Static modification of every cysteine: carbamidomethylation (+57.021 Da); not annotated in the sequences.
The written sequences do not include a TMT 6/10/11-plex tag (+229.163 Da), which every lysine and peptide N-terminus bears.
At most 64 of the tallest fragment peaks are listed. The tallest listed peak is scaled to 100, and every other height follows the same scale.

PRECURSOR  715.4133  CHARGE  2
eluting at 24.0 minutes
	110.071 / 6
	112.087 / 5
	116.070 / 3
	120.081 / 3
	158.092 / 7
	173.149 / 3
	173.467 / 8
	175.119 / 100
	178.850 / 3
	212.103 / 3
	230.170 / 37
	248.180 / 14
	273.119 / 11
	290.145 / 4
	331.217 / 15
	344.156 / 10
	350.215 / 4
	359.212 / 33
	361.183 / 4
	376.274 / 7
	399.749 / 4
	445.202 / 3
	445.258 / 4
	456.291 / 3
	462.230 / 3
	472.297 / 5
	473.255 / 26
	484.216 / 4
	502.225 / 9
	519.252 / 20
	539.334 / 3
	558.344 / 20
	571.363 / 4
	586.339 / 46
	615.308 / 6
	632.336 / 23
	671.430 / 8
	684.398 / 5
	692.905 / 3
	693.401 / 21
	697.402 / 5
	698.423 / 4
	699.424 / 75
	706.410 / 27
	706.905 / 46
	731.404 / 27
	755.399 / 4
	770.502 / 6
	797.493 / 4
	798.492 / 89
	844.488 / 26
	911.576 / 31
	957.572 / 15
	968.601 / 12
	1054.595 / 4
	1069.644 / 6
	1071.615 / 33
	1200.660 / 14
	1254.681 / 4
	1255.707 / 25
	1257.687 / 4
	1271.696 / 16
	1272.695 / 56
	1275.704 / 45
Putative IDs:
* ENLLVIGTADR (almost certain)
PTMs: only the fixed ones
Intensity explained: 75%
Backbone bonds with an ion: 10 of 10
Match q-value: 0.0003
Protein's organism: Chaetomium thermophilum
Order not fixed by the main ion series: none
Fragment assignments: {"175.119": "y1", "290.145": "y2", "361.183": "y3", "462.230": "y4", "519.252": "y5", "632.336": "y6", "731.404": "y7", "844.488": "y8", "957.572": "y9", "1071.615": "y10", "359.212": "b1", "473.255": "b2", "586.339": "b3", "699.424": "b4", "798.492": "b5", "911.576": "b6", "968.601": "b7", "1069.644": "b8", "1255.707": "b10", "158.092": "y1-NH3", "273.119": "y2-NH3", "344.156": "y3-NH3", "445.202": "y4-NH3", "502.225": "y5-NH3", "615.308": "y6-NH3", "1054.595": "y10-NH3", "331.217": "a1", "445.258": "a2", "558.344": "a3", "671.430": "a4", "770.502": "a5", "706.410": "p-H2O²⁺", "706.905": "p-NH3²⁺", "112.087": "imm. R-NH3", "230.170": "whole tag"}

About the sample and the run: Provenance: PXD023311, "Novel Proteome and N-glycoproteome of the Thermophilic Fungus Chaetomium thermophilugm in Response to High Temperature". Organism of origin: Thermochaetoides thermophila. Experimental condition: strain: CGMCC 3.17990; material: mycelium; medium: CCM medium; time: 3 days growth; temperature: 30, 50 and 55 °C mixed in one TMT set; fraction: 1. Digestion protease: trypsin. Fragmentation was carried out by HCD, with Q Exactive Plus as the instrument.